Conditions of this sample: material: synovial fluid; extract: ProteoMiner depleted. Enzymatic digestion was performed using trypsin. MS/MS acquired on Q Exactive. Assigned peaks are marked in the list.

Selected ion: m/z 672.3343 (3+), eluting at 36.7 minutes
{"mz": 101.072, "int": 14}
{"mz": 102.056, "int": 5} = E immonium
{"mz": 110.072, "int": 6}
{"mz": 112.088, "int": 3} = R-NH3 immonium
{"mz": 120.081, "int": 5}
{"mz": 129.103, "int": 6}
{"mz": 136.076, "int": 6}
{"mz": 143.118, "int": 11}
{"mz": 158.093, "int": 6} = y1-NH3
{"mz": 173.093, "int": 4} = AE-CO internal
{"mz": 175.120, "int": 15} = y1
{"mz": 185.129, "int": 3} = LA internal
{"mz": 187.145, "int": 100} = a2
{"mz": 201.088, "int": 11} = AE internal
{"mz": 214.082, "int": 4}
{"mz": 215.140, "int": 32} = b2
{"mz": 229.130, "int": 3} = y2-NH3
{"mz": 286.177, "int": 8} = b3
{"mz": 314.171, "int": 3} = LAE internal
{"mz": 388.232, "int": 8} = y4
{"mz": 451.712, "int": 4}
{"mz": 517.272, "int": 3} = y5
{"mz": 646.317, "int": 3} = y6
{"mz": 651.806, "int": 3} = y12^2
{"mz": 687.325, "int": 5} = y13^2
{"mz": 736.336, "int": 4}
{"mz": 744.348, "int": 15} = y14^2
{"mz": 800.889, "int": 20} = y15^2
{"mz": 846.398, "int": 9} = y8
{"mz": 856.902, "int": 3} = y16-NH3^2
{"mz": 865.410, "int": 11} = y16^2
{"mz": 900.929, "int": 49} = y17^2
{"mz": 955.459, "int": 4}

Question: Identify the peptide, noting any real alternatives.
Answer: TLAEINANRADAEEEAAAR (prob. 0.99)

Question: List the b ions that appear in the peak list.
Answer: b2 and b3.

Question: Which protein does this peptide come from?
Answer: Cytoplasmic dynein 1 intermediate chain 2 (DYNC1I2, F6WDD0), residues 629 to 647; the same sequence is also encoded elsewhere (other genes: 1).

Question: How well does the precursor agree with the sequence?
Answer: The error is +4.7 ppm relative to the theoretical m/z of 672.3311.

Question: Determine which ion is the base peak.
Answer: The m/z 187.145 peak is a2, meaning the first 2 residues (TL), charge 1+, minus CO.